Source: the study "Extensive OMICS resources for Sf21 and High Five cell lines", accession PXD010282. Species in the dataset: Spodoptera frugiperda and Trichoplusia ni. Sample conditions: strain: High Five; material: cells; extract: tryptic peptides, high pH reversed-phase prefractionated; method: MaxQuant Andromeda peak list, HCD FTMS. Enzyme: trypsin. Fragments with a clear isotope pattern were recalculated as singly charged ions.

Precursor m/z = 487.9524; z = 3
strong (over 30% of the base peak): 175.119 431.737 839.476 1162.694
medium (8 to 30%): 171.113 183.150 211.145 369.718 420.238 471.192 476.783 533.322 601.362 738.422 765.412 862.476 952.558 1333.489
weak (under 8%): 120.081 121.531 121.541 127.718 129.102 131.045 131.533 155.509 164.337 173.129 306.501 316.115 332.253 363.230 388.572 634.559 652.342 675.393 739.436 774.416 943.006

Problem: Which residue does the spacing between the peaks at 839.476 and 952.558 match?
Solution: Observed 113.082, residue mass 113.084, matched to leucine or isoleucine (L/I).

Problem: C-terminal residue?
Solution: R, that is, arginine.

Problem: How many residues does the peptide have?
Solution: Length: 13 residues.

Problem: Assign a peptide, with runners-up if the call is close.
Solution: LGEPLLTHLDVVR [0.99]

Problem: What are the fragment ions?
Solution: 171.113 -> b2; 175.119 -> y1; 183.150 -> internal PL-CO; 211.145 -> internal PL; 369.718 -> y6(2+); 420.238 -> y7(2+); 476.783 -> y8(2+); 533.322 -> y9(2+); 601.362 -> y5; 738.422 -> y6; 839.476 -> y7; 952.558 -> y8; 1162.694 -> y10

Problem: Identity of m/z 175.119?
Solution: Identity of m/z 175.119: y1 - the last residue (R), charge 1+.

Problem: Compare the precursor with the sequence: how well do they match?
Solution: Theoretical m/z = 487.9523, thus error = +0.2 ppm.

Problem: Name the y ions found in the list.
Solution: y1, y5, y6, y7, y8, y9 and y10.